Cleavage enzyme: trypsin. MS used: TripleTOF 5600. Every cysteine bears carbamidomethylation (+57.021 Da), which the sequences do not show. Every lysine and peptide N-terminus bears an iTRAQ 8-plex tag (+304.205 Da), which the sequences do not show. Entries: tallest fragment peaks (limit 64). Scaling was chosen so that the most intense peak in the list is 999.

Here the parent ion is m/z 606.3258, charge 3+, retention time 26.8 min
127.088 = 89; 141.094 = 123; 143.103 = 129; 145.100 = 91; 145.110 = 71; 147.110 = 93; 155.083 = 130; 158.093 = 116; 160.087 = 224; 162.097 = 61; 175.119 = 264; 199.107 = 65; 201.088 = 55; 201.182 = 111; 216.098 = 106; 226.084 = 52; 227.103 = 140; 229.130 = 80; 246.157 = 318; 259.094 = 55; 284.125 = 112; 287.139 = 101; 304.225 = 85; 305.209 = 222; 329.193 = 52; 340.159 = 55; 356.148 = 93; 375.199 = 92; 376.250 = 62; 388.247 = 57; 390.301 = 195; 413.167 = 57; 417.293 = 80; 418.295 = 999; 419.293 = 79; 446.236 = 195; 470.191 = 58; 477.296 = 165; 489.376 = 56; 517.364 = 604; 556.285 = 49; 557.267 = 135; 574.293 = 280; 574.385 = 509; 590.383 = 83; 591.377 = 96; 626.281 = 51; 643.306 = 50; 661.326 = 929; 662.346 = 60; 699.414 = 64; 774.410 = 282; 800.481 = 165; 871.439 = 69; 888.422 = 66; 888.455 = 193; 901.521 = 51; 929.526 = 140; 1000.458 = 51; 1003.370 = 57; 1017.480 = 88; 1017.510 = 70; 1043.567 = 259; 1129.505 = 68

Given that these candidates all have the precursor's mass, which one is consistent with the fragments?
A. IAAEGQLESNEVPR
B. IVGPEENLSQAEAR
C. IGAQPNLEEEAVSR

Answer: B
Number of matched b and y ions: 2 for A, 14 for B and 2 for C.

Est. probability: 99%
Peak labels: 127.088 -> internal GP-CO, 155.083 -> internal GP, 158.093 -> y1-NH3, 175.119 -> y1, 199.107 -> internal PE-CO, 201.088 -> internal AE, 216.098 -> internal SQ, 227.103 -> internal PE, 229.130 -> y2-NH3, 246.157 -> y2, 259.094 -> internal EE, 284.125 -> internal GPE, 356.148 -> internal PEE, 375.199 -> y3, 390.301 -> a1, 413.167 -> internal GPEE, 418.295 -> b1, 446.236 -> y4, 470.191 -> internal PEEN, 489.376 -> a2, 517.364 -> b2, 556.285 -> y5-H2O, 557.267 -> y5-NH3, 574.293 -> y5, 574.385 -> b3, 661.326 -> y6, 774.410 -> y7, 800.481 -> b5, 888.455 -> y8, 929.526 -> b6, 1000.458 -> y9-NH3, 1043.567 -> b7, 1129.505 -> y10-NH3